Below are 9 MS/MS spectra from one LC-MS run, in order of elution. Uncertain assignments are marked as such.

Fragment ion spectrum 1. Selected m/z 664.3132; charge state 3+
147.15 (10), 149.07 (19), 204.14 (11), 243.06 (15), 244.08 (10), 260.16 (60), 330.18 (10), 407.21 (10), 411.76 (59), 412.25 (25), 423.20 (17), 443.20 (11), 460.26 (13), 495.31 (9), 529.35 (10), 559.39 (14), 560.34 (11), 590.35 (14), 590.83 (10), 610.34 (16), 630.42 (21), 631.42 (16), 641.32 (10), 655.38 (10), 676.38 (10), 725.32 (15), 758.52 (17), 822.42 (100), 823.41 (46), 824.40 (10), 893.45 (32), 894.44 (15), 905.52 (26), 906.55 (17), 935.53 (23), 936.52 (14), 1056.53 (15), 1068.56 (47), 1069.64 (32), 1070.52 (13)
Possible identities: {"MKAVVYNEYAPDDNYAK": 0.99}
Formula: C89H131N21O29S
Intensity explained: 54%
Order not fixed by the main ion series: M1-K2, A3-V5, Y6-E8, N14-A16
Peak identities: 147.15 is y1 | 495.31 is y4 | 610.34 is y5 | 725.32 is y6 | 822.42 is y7 | 411.76 is y7++ | 893.45 is y8 | 1056.53 is y9 | 260.16 is b2 | 529.35 is b5 | 935.53 is b8 | 641.32 is y11-H2O++ | 412.25 is b4-H2O | 823.41 is y7 isotope | 894.44 is y8 isotope | 936.52 is b8 isotope

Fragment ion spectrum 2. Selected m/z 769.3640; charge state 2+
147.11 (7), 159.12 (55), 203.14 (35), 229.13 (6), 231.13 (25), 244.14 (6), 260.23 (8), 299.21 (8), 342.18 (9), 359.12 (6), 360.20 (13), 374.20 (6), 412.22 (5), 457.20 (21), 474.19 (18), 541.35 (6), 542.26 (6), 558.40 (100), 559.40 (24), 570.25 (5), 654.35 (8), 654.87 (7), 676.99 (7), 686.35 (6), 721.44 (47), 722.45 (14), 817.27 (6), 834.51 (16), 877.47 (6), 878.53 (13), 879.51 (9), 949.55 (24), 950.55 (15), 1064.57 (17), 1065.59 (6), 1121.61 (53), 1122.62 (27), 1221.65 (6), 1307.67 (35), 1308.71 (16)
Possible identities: {"TEWGDDLYPSNLK": 0.99}
Formula: C69H100N16O24
Intensity explained: 84%
Order not fixed by the main ion series: T1-E2, P9-S10
Peak identities: 147.11 is y1 | 260.23 is y2 | 374.20 is y3 | 558.40 is y5 | 721.44 is y6 | 834.51 is y7 | 949.55 is y8 | 1064.57 is y9 | 1121.61 is y10 | 1307.67 is y11 | 654.35 is y11++ | 231.13 is b2 | 474.19 is b4 | 817.27 is b7 | 541.35 is y5-NH3 | 457.20 is b4-NH3 | 686.35 is b6-H2O | 203.14 is a2 | 159.12 is imm. W | 559.40 is y5 isotope | 722.45 is y6 isotope | 950.55 is y8 isotope | 1065.59 is y9 isotope | 1122.62 is y10 isotope | 1308.71 is y11 isotope

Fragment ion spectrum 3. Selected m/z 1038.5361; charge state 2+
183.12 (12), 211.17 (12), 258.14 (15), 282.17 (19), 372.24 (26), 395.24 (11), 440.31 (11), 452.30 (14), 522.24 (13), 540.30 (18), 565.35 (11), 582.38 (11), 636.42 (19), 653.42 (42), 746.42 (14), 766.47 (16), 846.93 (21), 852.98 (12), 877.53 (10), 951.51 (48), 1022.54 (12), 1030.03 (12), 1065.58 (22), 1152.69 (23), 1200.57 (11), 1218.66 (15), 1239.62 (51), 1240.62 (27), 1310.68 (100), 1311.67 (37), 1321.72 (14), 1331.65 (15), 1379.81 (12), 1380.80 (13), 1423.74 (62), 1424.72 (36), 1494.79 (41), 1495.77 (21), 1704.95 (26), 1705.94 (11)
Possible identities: {"SGLNPIAIASSNPNSLTYEK": 0.99}
Formula: C90H146N24O32
Intensity explained: 77%
Order not fixed by the main ion series: S1-L3, P5-I6, P13-L16, T17-K20
Peak identities: 540.30 is y4 | 951.51 is y8 | 1065.58 is y9 | 1152.69 is y10 | 1239.62 is y11 | 1310.68 is y12 | 1423.74 is y13 | 1494.79 is y14 | 1704.95 is y16 | 852.98 is y16++ | 258.14 is b3 | 372.24 is b4 | 582.38 is b6 | 766.47 is b8 | 522.24 is y4-H2O | 452.30 is b5-NH3 | 565.35 is b6-NH3 | 636.42 is b7-NH3 or y5-NH3 | 653.42 is y5 or b7 | 1240.62 is y11 isotope | 1311.67 is y12 isotope | 1424.72 is y13 isotope | 1495.77 is y14 isotope | 1705.94 is y16 isotope

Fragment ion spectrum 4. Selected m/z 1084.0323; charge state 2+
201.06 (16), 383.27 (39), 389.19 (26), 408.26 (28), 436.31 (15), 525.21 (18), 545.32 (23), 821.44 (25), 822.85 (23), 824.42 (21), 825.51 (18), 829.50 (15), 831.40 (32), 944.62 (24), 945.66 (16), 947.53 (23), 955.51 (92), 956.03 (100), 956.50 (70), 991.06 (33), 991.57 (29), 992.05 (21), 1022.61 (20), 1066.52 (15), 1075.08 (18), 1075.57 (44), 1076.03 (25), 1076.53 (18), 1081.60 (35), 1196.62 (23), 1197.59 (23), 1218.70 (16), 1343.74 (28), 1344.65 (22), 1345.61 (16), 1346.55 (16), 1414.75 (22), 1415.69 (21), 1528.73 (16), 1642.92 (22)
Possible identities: {"GEAPGIDLAFDHIGQTHFNK": 0.99}
Formula: C97H143N27O30
Intensity explained: 43%
Order not fixed by the main ion series: G1-E2, P4-I6, D7-L8, G14-T16, F18-K20
Peak identities: 408.26 is y3 | 545.32 is y4 | 831.40 is y7 | 944.62 is y8 | 1081.60 is y9 | 1196.62 is y10 | 1343.74 is y11 | 1414.75 is y12 | 1642.92 is y14 | 955.51 is y17++ | 991.06 is y18++ | 525.21 is b6 | 824.42 is b9 | 1075.08 is precursor-H2O++ | 945.66 is y8 isotope | 1344.65 is y11 isotope | 1415.69 is y12 isotope

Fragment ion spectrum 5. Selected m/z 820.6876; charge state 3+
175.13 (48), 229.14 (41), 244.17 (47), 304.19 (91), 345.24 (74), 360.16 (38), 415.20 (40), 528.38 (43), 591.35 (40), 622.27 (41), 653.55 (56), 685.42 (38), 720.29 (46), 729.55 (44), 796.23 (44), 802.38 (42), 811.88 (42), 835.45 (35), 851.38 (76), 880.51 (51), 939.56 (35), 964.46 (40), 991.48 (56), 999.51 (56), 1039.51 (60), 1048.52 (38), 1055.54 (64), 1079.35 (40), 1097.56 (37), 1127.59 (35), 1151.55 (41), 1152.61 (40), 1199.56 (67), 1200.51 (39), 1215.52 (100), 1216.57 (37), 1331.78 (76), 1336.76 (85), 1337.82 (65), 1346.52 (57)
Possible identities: {"GAAGSAIQNMNVM[+15.9949]C[+57.0215]GFDEMDGLR": 0.75, "GAAGSAIQNM[+15.9949]NVMC[+57.0215]GFDEMDGLR": 0.10}
These differ only in where the modification sits.
Peak identities (top candidate): 175.13 is y1 | 345.24 is y3 | 591.35 is y5 | 720.29 is y6 | 835.45 is y7 | 1039.51 is y9 | 1199.56 is y10 | 1346.52 is y11 | 415.20 is b6 | 528.38 is b7 | 622.27 is b13-H2O++ | 1200.51 is y10 isotope

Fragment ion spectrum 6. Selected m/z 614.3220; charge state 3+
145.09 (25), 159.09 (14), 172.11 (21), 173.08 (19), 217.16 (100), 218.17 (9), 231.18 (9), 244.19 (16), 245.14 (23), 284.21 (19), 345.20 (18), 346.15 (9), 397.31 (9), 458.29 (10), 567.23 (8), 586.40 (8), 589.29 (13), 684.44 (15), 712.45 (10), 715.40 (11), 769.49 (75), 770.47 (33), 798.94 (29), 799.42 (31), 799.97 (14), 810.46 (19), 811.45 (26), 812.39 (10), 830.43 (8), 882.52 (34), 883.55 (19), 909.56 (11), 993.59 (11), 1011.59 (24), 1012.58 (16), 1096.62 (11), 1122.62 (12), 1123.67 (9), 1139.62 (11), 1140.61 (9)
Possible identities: {"MITENLQEIGSDILHK": 0.99}
Formula: C79H133N21O27S
Intensity explained: 60%
Order not fixed by the main ion series: M1-I2, T3-N5, S11-I13, H15-K16
Peak identities: 284.21 is y2 | 397.31 is y3 | 712.45 is y6 | 769.49 is y7 | 882.52 is y8 | 1011.59 is y9 | 1139.62 is y10 | 798.94 is y14++ | 245.14 is b2 | 589.29 is b5 | 830.43 is b7 | 993.59 is y9-H2O | 1122.62 is y10-NH3 | 217.16 is a2 | 770.47 is y7 isotope | 883.55 is y8 isotope | 1012.58 is y9 isotope | 1123.67 is y10-NH3 isotope | 1140.61 is y10 isotope

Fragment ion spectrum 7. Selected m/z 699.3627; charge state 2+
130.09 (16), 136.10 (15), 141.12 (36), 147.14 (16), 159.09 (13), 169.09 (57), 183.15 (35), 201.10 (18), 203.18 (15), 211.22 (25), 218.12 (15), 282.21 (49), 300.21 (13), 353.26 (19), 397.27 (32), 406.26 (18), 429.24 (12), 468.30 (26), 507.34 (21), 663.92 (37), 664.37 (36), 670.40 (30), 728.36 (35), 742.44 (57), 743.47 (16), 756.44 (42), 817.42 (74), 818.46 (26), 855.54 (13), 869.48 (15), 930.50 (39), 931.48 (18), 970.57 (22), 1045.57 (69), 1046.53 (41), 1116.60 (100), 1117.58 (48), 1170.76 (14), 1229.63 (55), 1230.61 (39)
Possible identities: {"APLADIFYTGMAK": 0.99}
Formula: C65H100N14O18S
Intensity explained: 72%
Order not fixed by the main ion series: G10-M11
Peak identities: 147.14 is y1 | 218.12 is y2 | 406.26 is y4 | 507.34 is y5 | 670.40 is y6 | 817.42 is y7 | 930.50 is y8 | 1045.57 is y9 | 1116.60 is y10 | 1229.63 is y11 | 663.92 is y12++ | 169.09 is b2 | 282.21 is b3 | 353.26 is b4 | 468.30 is b5 | 728.36 is b7 | 130.09 is y1-NH3 | 201.10 is y2-NH3 | 141.12 is a2 | 136.10 is imm. Y | 818.46 is y7 isotope | 931.48 is y8 isotope | 1046.53 is y9 isotope | 1117.58 is y10 isotope | 1230.61 is y11 isotope

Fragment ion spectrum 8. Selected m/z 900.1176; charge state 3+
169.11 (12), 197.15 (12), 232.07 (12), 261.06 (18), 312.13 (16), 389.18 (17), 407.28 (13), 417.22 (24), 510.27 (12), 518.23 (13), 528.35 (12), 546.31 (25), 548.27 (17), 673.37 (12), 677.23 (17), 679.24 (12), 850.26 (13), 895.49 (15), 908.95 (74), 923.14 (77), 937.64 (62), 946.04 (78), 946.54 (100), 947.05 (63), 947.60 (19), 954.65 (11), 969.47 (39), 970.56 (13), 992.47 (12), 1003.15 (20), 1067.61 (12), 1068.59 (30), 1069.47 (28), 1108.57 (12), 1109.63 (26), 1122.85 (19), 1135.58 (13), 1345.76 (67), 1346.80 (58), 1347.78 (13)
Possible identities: {"ETGFMEIPVDSFPILEDVKEFQK": 0.60}
Peak identities: 679.24 is y5 | 1135.58 is y9 | 1345.76 is y11 | 673.37 is y11++ | 946.04 is y16++ | 417.22 is b4-H2O | 548.27 is b5-H2O | 407.28 is a4 | 677.23 is b6-H2O or b12++ | 1346.80 is y11 isotope

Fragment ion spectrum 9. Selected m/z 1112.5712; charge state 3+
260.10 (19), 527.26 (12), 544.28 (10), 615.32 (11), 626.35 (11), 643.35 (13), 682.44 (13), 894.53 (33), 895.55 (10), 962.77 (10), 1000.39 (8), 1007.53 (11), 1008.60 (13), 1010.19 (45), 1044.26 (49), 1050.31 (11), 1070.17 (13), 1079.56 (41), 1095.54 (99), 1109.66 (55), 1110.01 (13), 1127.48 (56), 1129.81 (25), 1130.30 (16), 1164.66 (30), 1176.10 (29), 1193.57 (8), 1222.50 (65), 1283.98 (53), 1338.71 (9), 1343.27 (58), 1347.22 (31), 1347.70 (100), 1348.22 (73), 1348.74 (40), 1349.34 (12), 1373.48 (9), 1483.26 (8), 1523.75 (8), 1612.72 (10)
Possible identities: {"VC[+57.0215]LNGVPVFAVDTVDIIENSSVLPDEGLAHR": 0.90}
Formula: C146H235N39O48S
Intensity explained: 21%
Order not fixed by the main ion series: L3-G5, P7-I17, E18-S20, S21-V22, P24-D25, E26-R31
Peak identities: 682.44 is y6 | 894.53 is y8 | 1007.53 is y9 | 1193.57 is y11 | 1523.75 is y14 | 1347.22 is y25++ | 1079.56 is y30+++ | 260.10 is b2 | 544.28 is b5 | 643.35 is b6 | 527.26 is b5-NH3 | 626.35 is b6-NH3 | 962.77 is b18-H2O++ | 615.32 is a6 | 895.55 is y8 isotope

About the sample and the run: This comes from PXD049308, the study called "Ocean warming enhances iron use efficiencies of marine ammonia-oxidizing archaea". The sample was obtained from Nitrosopumilus maritimus SCM1. The study asks how growth temperature and iron availability interact to shape iron requirements and iron use efficiency in the marine ammonia-oxidizing archaeon Nitrosopumilus maritimus SCM1. Cultures were grown at 23, 27 and 32 °C under low-iron (250 nM) and high-iron (1.25 µM) conditions, and whole-cell proteomes were compared. Sample details: strain: SCM1; material: whole cells; medium: trace metal clean medium with 1 mM ammonia. Protein cleavage by trypsin. Run on Orbitrap Fusion. The fragment scans are low resolution (about ±0.5 m/z).